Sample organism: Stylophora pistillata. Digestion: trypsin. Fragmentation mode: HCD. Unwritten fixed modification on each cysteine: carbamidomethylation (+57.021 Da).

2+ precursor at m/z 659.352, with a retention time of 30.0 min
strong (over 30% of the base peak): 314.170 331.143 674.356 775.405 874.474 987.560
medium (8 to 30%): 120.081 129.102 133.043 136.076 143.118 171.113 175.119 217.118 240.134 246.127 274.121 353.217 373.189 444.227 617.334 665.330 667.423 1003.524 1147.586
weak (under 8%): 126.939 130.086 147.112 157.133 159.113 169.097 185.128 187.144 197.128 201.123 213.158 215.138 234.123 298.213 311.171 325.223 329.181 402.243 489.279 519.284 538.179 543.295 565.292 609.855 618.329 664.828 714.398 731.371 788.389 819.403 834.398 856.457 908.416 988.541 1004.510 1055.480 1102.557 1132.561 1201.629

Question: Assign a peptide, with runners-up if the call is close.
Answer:
1. AVCIVTGGASGLGR | near certain, 99%

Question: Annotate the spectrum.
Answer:
133.04	imm C(cam)
143.12	a2
171.11	b2
175.12	y1
201.12	internal-VT
213.16	internal-IV
246.13	internal-CI-CO
274.12	internal-CI
329.18	internal-ASGL
331.14	b3
373.19	internal-VCI
402.24	y4
444.23	b4
489.28	y5
543.30	b5
565.29	y12-H2O 2+
617.33	y7
674.36	y8
775.41	y9
856.46	y10-H2O
874.47	y10
987.56	y11
1147.59	y12